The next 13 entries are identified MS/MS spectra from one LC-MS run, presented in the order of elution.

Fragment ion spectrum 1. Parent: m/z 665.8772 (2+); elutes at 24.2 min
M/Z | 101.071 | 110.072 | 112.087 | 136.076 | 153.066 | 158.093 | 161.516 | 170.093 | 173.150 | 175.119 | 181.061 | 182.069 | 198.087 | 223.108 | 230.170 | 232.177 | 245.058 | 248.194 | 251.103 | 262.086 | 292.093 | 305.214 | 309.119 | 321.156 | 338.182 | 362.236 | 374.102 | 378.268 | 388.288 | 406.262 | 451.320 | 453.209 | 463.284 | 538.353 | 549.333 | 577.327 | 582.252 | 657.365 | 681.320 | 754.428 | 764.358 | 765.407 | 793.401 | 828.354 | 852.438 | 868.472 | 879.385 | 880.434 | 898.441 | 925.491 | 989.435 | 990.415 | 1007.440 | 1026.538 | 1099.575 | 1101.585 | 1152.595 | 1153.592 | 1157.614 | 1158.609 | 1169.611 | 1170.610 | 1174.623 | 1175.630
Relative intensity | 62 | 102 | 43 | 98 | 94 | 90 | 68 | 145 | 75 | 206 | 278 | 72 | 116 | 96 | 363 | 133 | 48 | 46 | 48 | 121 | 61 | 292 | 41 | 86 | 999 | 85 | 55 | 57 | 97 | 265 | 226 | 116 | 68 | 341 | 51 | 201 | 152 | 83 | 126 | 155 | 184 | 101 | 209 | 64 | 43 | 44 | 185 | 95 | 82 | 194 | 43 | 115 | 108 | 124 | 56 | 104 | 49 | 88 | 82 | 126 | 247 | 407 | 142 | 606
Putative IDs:
- [TMTpro]-TGNSESK[TMTpro] [99%]
PTMs: a TMTpro tag on the N-terminus and a TMTpro tag on K7 | Formula: C43[13C]14H97N11[15N]4O20 | Explained intensity: 26% | Order not shown by the fragments: S4-E5
Peak identities: tag ion 305.214 | a1 378.268 | b1 406.262 | y1 451.320 | b2 463.284 | y2 538.353 | a3 549.333 | b3 577.327 | precursor-NH3 2+ 657.365 | y4 754.428 | a5 765.407 | b5 793.401 | a6 852.438 | y5 868.472 | b6 880.434 | y6 925.491

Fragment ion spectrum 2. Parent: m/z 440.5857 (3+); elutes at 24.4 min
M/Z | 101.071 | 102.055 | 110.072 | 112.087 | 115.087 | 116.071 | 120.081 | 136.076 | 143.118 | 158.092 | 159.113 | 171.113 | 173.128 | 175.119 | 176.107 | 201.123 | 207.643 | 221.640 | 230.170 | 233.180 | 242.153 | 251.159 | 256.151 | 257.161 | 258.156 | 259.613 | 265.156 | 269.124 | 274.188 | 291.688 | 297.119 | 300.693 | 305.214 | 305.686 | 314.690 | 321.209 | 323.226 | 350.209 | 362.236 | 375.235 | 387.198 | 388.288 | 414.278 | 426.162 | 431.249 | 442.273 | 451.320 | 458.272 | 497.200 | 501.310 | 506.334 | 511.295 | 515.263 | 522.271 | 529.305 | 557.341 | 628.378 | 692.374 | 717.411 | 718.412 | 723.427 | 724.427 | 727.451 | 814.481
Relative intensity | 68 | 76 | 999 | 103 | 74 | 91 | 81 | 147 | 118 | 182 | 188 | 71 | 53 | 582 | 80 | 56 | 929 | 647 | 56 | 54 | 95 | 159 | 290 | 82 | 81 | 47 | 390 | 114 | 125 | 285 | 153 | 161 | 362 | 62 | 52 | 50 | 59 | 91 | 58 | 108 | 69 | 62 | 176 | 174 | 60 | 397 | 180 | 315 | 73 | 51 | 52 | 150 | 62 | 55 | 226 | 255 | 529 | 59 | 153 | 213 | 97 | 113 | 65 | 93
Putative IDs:
- [TMTpro]-HSVAVM[Oxidation]TVR [99%]
PTMs: a TMTpro tag on the N-terminus and oxidation on M6 | Formula: C50[13C]7H99N15[15N]2O16S | Explained intensity: 60% | Order not shown by the fragments: none
Peak identities: imm. H 110.072 | imm. R-NH3 112.087 | int. VA-CO 143.118 | y1-NH3 158.092 | int. VA 171.113 | int. TV-CO 173.128 | y1 175.119 | int. TV 201.123 | b1 2+ 221.640 | b2-H2O 2+ 256.151 | y2-NH3 257.161 | b2 2+ 265.156 | y2 274.188 | tag ion 305.214 | b3-H2O 2+ 305.686 | b3 2+ 314.690 | b4 2+ 350.209 | y3 375.235 | a1 414.278 | b1 442.273 | y4-CH4SO 458.272 | a2 501.310 | b2-H2O 511.295 | y4 522.271 | b2 529.305 | y5-CH4SO 557.341 | b3 628.378 | y6 692.374 | y7-CH4SO 727.451 | y8-CH4SO 814.481

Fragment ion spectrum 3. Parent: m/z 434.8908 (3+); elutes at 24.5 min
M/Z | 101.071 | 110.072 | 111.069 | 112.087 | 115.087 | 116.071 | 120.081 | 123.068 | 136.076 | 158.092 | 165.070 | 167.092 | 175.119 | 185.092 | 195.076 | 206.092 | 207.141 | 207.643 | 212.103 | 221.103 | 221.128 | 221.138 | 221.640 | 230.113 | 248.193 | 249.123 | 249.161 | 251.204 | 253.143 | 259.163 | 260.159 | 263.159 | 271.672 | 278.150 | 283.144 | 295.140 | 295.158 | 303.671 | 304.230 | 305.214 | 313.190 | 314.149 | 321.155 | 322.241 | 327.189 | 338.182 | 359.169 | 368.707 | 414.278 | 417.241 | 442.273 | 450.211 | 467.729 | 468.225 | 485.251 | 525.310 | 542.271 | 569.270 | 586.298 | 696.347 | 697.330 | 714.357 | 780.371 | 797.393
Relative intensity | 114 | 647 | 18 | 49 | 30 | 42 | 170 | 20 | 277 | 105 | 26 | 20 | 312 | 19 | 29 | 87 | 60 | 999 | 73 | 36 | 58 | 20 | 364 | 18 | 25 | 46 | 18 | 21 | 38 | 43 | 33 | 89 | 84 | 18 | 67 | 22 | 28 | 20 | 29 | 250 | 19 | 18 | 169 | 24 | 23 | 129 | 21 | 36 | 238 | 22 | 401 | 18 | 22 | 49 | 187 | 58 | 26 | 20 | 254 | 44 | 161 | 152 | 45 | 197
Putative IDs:
- [TMTpro]-HM[Oxidation]QTFYR [99%]
PTMs: a TMTpro tag on the N-terminus and oxidation on M2 | Formula: C52[13C]7H88N14[15N]2O15S | Explained intensity: 68% | Order not shown by the fragments: none
Peak identities: imm. Q 101.071 | imm. H 110.072 | imm. R-NH3 112.087 | imm. F 120.081 | imm. Y 136.076 | y1-NH3 158.092 | y1 175.119 | int. QT-H2O 212.103 | int. TF-CO 221.128 | b1 2+ 221.640 | int. QT 230.113 | int. TF 249.123 | b2 2+ 295.158 | tag ion 305.214 | y2-NH3 321.155 | y2 338.182 | a1 414.278 | b1 442.273 | y3-NH3 468.225 | y3 485.251 | b2-CH4SO 525.310 | y4-NH3 569.270 | y4 586.298 | y5-H2O 696.347 | y5-NH3 697.330 | y5 714.357 | y6-CH4SO 797.393

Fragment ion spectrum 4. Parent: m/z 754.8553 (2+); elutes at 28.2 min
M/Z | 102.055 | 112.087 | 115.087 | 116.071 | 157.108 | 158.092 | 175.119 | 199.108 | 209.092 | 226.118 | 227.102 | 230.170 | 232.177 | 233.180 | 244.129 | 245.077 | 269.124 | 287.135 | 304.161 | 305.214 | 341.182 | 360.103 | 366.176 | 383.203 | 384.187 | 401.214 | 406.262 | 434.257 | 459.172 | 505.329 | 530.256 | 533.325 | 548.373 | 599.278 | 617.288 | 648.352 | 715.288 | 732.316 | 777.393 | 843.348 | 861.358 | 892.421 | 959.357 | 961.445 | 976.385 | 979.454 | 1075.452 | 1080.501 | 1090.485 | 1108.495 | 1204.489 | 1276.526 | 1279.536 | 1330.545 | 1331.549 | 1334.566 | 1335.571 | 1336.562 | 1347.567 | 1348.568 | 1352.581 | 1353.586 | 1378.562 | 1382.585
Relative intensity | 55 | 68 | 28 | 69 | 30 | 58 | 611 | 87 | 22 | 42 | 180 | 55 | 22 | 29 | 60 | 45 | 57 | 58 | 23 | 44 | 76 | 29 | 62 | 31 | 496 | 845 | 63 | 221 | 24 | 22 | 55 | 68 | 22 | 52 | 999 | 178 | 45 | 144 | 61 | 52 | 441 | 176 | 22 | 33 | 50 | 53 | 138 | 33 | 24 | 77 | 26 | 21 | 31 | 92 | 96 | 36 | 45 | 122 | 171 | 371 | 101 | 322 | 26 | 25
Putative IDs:
- [TMTpro]-EVDEDSEPER [99%]
PTMs: a TMTpro tag on the N-terminus | Formula: C55[13C]7H98N14[15N]2O27 | Explained intensity: 74% | Order not shown by the fragments: none
Peak identities: imm. E 102.055 | imm. R-NH3 112.087 | y1-H2O 157.108 | y1-NH3 158.092 | y1 175.119 | int. EP-CO 199.108 | int. EP-H2O 209.092 | int. EP 227.102 | int. DE 245.077 | y2-NH3 287.135 | y2 304.161 | tag ion 305.214 | int. DED 360.103 | y3-H2O 383.203 | y3-NH3 384.187 | y3 401.214 | a1 406.262 | b1 434.257 | int. VDED 459.172 | a2 505.329 | y4 530.256 | b2 533.325 | y5-H2O 599.278 | y5 617.288 | b3 648.352 | y6-NH3 715.288 | y6 732.316 | b4 777.393 | y7-H2O 843.348 | y7 861.358 | b5 892.421 | y8-NH3 959.357 | b6-H2O 961.445 | y8 976.385 | b6 979.454 | y9 1075.452 | a7 1080.501 | b7-H2O 1090.485 | b7 1108.495

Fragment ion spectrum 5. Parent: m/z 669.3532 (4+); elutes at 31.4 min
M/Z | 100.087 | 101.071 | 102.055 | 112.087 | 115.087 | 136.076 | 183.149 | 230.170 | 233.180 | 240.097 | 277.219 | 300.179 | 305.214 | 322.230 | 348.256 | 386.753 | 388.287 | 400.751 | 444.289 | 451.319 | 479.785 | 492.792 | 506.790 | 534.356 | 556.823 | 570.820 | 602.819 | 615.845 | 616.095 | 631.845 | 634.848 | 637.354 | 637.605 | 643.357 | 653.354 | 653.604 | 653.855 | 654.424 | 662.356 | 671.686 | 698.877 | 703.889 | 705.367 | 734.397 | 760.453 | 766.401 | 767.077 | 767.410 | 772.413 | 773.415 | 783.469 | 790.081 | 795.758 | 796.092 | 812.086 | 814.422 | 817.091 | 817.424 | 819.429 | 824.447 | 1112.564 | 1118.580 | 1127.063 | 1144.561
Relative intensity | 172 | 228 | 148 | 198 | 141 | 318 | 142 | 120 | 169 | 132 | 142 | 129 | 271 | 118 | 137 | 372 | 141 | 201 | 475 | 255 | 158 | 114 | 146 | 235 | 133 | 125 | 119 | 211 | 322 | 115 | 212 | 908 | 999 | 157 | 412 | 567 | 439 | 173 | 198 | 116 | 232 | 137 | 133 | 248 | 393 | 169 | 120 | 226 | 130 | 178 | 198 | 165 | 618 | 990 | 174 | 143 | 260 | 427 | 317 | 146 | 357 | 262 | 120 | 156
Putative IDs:
- [TMTpro]-RPLEM[Oxidation]EQQQAYRPEM[Oxidation]K[TMTpro] [90%]
PTMs: a TMTpro tag on the N-terminus, oxidation on M5, oxidation on M15 and a TMTpro tag on K16 | Formula: C102[13C]14H190N28[15N]4O35S2 | Explained intensity: 28% | Order not shown by the fragments: R1-E4, M5-Q7, Q8-A10, Y11-R12, P13-M15
Peak identities: imm. Q 101.071 | imm. E 102.055 | imm. R-NH3 112.087 | imm. Y 136.076 | tag ion 305.214 | b4 2+ 400.751 | y1 451.319 | y2-CH4SO 534.356 | b7 2+ 602.819 | precursor-CH4SO 4+ 653.354 | precursor-CH4SO 4+ isotope 653.604 | precursor-CH4SO 4+ 2nd isotope 653.855 | b3-NH3 654.424 | y4-CH4SO 760.453 | b10 2+ 766.401 | b4-NH3 783.469 | y4 824.447

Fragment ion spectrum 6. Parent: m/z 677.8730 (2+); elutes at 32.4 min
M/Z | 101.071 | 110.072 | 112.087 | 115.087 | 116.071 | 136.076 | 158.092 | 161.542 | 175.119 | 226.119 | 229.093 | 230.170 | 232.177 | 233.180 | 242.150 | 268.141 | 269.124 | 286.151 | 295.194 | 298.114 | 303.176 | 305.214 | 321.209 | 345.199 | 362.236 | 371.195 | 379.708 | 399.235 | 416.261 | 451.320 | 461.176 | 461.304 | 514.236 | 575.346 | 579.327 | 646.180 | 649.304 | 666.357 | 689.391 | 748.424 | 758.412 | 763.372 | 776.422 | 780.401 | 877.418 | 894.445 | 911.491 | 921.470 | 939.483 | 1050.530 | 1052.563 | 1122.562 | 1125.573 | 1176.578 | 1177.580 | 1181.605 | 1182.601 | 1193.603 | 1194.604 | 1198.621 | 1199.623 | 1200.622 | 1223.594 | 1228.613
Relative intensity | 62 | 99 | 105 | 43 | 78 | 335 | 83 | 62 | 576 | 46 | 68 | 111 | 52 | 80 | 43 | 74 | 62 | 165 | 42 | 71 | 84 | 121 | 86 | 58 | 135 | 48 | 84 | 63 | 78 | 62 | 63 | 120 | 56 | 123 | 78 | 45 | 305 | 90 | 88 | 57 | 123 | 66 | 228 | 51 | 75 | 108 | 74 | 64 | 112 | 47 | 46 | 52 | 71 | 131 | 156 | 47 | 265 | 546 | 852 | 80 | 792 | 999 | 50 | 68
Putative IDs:
- [TMTpro]-GVNNSYIQR [99%]
PTMs: a TMTpro tag on the N-terminus | Formula: C52[13C]7H96N16[15N]2O18 | Explained intensity: 36% | Order not shown by the fragments: none
Peak identities: imm. Q 101.071 | imm. R-NH3 112.087 | imm. Y 136.076 | y1-NH3 158.092 | y1 175.119 | y2-NH3 286.151 | y2 303.176 | tag ion 305.214 | b1 362.236 | y3-NH3 399.235 | y3 416.261 | b2 461.304 | b3 575.346 | y4 579.327 | y5 666.357 | b4 689.391 | a5 748.424 | b5-H2O 758.412 | y6-NH3 763.372 | b5 776.422 | y6 780.401 | y7-NH3 877.418 | y7 894.445 | a6 911.491 | b6-H2O 921.470 | b6 939.483 | b7 1052.563

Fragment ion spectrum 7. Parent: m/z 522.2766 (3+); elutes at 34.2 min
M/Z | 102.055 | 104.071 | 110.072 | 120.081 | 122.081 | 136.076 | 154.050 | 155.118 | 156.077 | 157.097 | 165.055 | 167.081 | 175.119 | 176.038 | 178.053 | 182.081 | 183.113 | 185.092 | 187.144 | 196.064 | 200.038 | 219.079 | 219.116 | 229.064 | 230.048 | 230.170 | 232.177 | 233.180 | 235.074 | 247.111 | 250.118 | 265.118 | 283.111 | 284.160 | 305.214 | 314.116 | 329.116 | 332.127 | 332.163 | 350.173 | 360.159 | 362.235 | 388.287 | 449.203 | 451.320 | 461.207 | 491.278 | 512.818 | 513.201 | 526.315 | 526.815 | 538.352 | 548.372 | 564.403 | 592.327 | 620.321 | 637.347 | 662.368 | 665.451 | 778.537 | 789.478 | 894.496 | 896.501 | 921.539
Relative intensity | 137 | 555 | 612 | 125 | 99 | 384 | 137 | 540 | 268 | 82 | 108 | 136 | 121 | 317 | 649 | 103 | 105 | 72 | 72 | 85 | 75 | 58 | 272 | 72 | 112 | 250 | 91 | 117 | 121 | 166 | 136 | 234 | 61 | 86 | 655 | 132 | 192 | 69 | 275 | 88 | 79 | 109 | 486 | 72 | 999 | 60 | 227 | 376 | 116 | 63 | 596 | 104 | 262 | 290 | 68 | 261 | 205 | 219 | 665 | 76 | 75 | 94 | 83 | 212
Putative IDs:
- [TMTpro]-GEEK[TMTpro]PSM[Oxidation]Y [90%]
PTMs: a TMTpro tag on the N-terminus, a TMTpro tag on K4 and oxidation on M7 | Formula: C56[13C]14H111N11[15N]4O22S | Explained intensity: 23% | Order not shown by the fragments: P5-S6
Peak identities: imm. E 102.055 | imm. Y 136.076 | y1 182.081 | y2-CH4SO 265.118 | tag ion 305.214 | y2 329.116 | b1 362.235 | y4-CH4SO 449.203 | b2 491.278 | y4 513.201 | b4 2+ 526.815 | a3 592.327 | b3 620.321

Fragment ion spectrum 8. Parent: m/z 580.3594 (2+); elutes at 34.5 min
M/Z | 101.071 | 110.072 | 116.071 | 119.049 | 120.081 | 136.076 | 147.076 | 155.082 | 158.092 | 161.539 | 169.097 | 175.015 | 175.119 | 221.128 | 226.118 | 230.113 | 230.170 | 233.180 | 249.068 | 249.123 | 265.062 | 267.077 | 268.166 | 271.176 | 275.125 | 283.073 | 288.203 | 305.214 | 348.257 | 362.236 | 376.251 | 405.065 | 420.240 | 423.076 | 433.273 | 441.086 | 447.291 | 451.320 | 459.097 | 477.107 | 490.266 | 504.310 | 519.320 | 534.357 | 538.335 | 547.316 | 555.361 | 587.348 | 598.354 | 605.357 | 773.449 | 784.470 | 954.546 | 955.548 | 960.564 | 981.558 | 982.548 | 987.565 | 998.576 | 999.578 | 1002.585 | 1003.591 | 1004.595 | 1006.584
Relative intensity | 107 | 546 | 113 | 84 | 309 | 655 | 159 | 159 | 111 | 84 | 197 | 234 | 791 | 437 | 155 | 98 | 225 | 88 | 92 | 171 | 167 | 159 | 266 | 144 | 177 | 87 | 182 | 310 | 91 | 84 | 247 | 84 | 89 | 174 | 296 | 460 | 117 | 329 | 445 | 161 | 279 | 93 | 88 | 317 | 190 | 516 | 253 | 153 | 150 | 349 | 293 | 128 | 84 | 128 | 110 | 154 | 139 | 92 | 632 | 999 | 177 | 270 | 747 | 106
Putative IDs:
- [TMTpro]-AQTLPGLR [90%]
PTMs: a TMTpro tag on the N-terminus | Formula: C45[13C]7H91N13[15N]2O14 | Explained intensity: 21% | Order not shown by the fragments: L4-G6
Peak identities: imm. Q 101.071 | y1-NH3 158.092 | y1 175.119 | y2-NH3 271.176 | y2 288.203 | tag ion 305.214 | a1 348.257 | b1 376.251 | b2 504.310 | y5-NH3 538.335 | y5 555.361 | b3-H2O 587.348 | b3 605.357 | y7 784.470

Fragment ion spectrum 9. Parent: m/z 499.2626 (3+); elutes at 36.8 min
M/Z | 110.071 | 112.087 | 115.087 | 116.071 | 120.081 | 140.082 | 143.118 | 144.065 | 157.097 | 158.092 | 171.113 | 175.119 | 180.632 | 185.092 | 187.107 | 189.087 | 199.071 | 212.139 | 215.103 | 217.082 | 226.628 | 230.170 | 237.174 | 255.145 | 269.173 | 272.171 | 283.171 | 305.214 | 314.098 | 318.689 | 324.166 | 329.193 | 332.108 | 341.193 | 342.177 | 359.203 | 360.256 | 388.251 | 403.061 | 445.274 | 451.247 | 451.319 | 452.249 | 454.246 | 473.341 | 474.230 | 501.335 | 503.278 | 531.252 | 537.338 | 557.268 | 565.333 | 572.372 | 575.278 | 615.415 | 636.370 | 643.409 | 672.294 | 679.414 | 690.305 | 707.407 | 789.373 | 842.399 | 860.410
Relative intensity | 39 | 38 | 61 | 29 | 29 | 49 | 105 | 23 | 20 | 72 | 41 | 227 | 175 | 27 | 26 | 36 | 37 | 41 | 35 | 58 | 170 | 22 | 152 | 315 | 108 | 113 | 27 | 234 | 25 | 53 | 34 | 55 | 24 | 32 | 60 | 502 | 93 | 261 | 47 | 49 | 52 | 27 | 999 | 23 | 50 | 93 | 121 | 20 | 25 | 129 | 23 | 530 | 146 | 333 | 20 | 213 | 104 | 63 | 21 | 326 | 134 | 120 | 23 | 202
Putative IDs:
- [TMTpro]-M[Oxidation]IAAVDTDSPR [99%]
PTMs: a TMTpro tag on the N-terminus and oxidation on M1 | Formula: C56[13C]7H107N15[15N]2O22S | Explained intensity: 76% | Order not shown by the fragments: none
Peak identities: imm. R-NH3 112.087 | int. AV-CO 143.118 | int. SP-CO 157.097 | y1-NH3 158.092 | int. AV 171.113 | y1 175.119 | int. SP 185.092 | int. VD-CO 187.107 | int. DT-CO 189.087 | int. DT-H2O 199.071 | int. VD 215.103 | int. DT 217.082 | y2-NH3 255.145 | y2 272.171 | tag ion 305.214 | int. DTD-H2O 314.098 | int. DTD 332.108 | y3-H2O 341.193 | y3-NH3 342.177 | y3 359.203 | b1 452.249 | y4 474.230 | b2-CH4SO 501.335 | a2 537.338 | y5-H2O 557.268 | b2 565.333 | b3-CH4SO 572.372 | y5 575.278 | b3 636.370 | b4-CH4SO 643.409 | y6-H2O 672.294 | a4 679.414 | y6 690.305 | b4 707.407 | y7 789.373 | y8-H2O 842.399 | y8 860.410

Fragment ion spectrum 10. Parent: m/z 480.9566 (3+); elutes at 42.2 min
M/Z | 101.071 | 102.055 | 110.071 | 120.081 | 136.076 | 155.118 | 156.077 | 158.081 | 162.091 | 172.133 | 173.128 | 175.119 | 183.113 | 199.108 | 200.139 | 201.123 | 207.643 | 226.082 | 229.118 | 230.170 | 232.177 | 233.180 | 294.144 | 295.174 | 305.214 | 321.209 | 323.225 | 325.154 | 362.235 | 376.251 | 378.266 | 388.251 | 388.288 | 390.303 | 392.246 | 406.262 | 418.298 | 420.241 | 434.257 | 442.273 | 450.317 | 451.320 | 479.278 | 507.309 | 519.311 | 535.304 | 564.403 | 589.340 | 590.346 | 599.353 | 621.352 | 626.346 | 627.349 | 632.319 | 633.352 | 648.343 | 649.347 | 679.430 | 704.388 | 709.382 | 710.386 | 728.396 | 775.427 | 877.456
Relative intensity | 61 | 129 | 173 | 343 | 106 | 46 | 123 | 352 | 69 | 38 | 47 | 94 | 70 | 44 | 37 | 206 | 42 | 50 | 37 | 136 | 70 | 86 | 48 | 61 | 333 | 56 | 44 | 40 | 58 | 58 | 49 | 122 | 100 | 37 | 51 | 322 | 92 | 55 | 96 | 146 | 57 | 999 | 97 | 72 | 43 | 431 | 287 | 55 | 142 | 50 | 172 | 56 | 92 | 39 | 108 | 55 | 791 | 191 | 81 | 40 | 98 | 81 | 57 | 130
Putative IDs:
- [TMTpro]-TENIDIK[TMTpro] [98%]
PTMs: a TMTpro tag on the N-terminus and a TMTpro tag on K7 | Formula: C51[13C]14H111N11[15N]4O20 | Explained intensity: 52% | Order not shown by the fragments: none
Peak identities: imm. E 102.055 | int. ID-CO 201.123 | int. ID 229.118 | tag ion 305.214 | a1 378.266 | y4-NH3 2+ 388.251 | b1 406.262 | y1 451.320 | a2 507.309 | b2 535.304 | y2 564.403 | a3 621.352 | b3-NH3 632.319 | b3 649.347 | y3 679.430 | b5 877.456

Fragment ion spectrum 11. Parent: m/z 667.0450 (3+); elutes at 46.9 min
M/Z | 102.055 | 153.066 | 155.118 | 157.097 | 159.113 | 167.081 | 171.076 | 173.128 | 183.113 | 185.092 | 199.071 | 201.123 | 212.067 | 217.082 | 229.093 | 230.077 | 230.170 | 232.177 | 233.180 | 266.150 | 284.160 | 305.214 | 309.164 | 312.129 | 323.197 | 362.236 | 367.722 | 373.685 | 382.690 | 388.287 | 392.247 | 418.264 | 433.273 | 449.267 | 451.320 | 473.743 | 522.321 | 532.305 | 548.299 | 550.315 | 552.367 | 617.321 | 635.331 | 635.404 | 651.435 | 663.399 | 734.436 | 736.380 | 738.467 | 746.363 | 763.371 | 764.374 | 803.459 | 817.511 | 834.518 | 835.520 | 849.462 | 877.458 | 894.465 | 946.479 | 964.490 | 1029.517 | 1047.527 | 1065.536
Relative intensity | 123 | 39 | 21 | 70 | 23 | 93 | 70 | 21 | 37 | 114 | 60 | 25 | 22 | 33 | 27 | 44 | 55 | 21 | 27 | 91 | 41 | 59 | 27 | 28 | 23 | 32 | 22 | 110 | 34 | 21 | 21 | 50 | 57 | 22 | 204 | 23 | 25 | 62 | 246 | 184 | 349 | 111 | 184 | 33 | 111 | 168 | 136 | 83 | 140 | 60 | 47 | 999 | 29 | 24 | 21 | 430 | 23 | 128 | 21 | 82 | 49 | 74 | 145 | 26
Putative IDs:
- [TMTpro]-GADSELSTVPSVTK[TMTpro] [99%]
PTMs: a TMTpro tag on the N-terminus and a TMTpro tag on K14 | Formula: C74[13C]14H149N17[15N]4O30 | Explained intensity: 74% | Order not shown by the fragments: none
Peak identities: imm. E 102.055 | int. PS-CO 157.097 | int. PS-H2O 167.081 | int. LS-CO 173.128 | int. LS-H2O 183.113 | int. PS 185.092 | int. SE-H2O 199.071 | int. LS 201.123 | int. SE 217.082 | int. VPS-H2O 266.150 | int. VPS 284.160 | tag ion 305.214 | b1 362.236 | y5 2+ 418.264 | b2 433.273 | y1 451.320 | b3 548.299 | y2 552.367 | b4-H2O 617.321 | b4 635.331 | y3 651.435 | a5 736.380 | y4 738.467 | b5-H2O 746.363 | b5 764.374 | y5-H2O 817.511 | y5 835.520 | a6 849.462 | b6 877.458 | b7-H2O 946.479 | b7 964.490 | b8-H2O 1047.527 | b8 1065.536

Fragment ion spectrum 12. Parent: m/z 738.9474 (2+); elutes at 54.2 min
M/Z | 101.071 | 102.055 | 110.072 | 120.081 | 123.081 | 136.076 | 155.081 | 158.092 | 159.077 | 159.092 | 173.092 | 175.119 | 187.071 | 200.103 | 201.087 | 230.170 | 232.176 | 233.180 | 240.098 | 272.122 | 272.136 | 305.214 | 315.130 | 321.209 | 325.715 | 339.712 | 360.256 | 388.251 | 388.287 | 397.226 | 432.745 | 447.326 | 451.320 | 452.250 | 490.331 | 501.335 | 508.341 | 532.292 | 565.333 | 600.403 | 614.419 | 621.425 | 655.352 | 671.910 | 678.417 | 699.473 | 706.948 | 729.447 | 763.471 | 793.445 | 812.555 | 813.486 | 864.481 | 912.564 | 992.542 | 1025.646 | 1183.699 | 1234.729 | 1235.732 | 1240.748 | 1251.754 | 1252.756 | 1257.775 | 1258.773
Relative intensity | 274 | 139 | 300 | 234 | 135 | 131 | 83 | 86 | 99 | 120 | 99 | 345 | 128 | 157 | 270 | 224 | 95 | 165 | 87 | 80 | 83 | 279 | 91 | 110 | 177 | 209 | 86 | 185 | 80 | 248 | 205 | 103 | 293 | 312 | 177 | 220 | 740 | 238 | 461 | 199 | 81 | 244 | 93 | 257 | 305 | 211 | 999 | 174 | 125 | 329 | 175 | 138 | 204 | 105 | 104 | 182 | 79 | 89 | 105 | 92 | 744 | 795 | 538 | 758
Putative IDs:
- [TMTpro]-M[Oxidation]LVVLLQANR [90%]
PTMs: a TMTpro tag on the N-terminus and oxidation on M1 | Formula: C59[13C]7H118N16[15N]2O17S | Explained intensity: 29% | Order not shown by the fragments: L5-N9
Peak identities: imm. Q 101.071 | y1-NH3 158.092 | y1 175.119 | y2-NH3 272.136 | tag ion 305.214 | b1 452.250 | b2-CH4SO 501.335 | b2 565.333 | b3-CH4SO 600.403 | b4-CH4SO 699.473 | precursor-CH4SO 2+ 706.948 | b4 763.471 | b5-CH4SO 812.555 | y7 813.486 | y8 912.564 | y9 1025.646
Likely interfering peptide: [TMTpro]-M[Oxidation]LIDAQAEAAEQLGK[TMTpro] (3+), giving y1 451.320 | y2 508.341 | y3 621.425 | b3 678.417 | b4 793.445 | b5 864.481 | b6 992.542

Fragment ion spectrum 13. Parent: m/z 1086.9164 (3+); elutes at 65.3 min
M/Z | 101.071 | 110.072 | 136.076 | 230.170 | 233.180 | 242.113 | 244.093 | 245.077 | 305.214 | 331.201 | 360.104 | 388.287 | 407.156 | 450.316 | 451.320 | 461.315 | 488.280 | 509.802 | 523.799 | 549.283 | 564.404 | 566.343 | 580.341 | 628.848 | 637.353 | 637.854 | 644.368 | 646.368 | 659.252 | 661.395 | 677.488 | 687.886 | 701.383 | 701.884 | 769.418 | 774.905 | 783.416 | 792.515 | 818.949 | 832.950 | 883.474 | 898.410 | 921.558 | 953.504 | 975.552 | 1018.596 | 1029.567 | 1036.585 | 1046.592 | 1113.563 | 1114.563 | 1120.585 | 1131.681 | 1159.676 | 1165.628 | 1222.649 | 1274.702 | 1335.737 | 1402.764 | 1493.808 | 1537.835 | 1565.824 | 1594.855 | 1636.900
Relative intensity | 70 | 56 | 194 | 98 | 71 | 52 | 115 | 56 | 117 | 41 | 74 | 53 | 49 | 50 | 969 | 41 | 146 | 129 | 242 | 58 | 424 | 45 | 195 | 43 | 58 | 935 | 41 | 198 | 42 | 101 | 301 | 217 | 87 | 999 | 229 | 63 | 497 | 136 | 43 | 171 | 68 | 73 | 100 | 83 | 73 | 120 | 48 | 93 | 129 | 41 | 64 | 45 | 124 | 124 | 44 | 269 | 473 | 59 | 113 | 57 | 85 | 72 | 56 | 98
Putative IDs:
- [TMTpro]-RAEISNAIDQYVTGTIGEDEDLIK[TMTpro] [99%]
PTMs: a TMTpro tag on the N-terminus and a TMTpro tag on K24 | Formula: C129[13C]14H234N32[15N]4O49 | Explained intensity: 82% | Order not shown by the fragments: A2-E3, I4-N6, G14-T15
Peak identities: imm. Q 101.071 | imm. Y 136.076 | int. DQ 244.093 | int. ED 245.077 | tag ion 305.214 | b3 2+ 331.201 | int. DED 360.104 | int. DQY 407.156 | y1 451.320 | b1 461.315 | b6 2+ 488.280 | b7 2+ 523.799 | y2 564.404 | b8 2+ 580.341 | b9-H2O 2+ 628.848 | b9 2+ 637.854 | b3-NH3 644.368 | b3 661.395 | y3 677.488 | b10 2+ 701.884 | b11-NH3 2+ 774.905 | b11 2+ 783.416 | y4 792.515 | b12 2+ 832.950 | b13 2+ 883.474 | y5 921.558 | b15-H2O 2+ 953.504 | b6 975.552 | a7 1018.596 | b7-NH3 1029.567 | y6 1036.585 | b7 1046.592 | a8 1131.681 | b8 1159.676 | y7 1165.628 | y8 1222.649 | b9 1274.702 | y9 1335.737 | b10 1402.764 | y11 1493.808 | a11 1537.835 | b11 1565.824 | y12 1594.855

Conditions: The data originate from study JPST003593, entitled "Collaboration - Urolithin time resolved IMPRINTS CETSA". Source species: Homo sapiens. Experimental condition: strain: HEK293; material: cells; fraction: 8. Protease used: trypsin. Instrument: Q Exactive, HCD.